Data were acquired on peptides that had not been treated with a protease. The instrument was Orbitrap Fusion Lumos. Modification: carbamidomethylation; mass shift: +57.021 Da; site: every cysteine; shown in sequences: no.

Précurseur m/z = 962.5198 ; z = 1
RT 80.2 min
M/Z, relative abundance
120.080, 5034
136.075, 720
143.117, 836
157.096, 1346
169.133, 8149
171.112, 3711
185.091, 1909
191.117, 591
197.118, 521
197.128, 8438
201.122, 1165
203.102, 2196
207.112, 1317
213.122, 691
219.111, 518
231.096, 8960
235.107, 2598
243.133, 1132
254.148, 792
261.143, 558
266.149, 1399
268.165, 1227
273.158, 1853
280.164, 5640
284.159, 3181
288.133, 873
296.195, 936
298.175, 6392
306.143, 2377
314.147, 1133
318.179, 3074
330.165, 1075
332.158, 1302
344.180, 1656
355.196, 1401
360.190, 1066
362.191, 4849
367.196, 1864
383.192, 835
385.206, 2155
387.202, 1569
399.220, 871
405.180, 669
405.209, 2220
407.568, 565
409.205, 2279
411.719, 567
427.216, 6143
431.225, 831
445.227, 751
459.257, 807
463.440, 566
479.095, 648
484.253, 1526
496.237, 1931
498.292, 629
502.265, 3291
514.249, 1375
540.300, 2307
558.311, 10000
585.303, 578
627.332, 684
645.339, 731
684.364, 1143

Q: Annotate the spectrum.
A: [(120.080, "Imm-F"), (143.117, "a2"), (171.112, "b2"), (243.133, "y2-H2O"), (261.143, "y2"), (266.149, "int SPV-H2O"), (280.164, "int PVT-H2O"), (284.159, "int SPV"), (288.133, "int AFS-H2O"), (298.175, "int PVT"), (306.143, "int AFS"), (314.147, "int FSP-H2O"), (318.179, "b3"), (330.165, "int VTE"), (332.158, "int FSP"), (344.180, "y3-H2O"), (362.191, "y3"), (385.206, "int SPVT"), (387.202, "b4-H2O"), (405.209, "b4"), (427.216, "int PVTE"), (431.225, "int FSPV"), (484.253, "b5-H2O"), (502.265, "b5"), (540.300, "y5-H2O"), (558.311, "y5"), (627.332, "y6-H2O"), (645.339, "y6"), (684.364, "b7-H2O")]

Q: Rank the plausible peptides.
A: {"VAFSPVTEL": "99%"}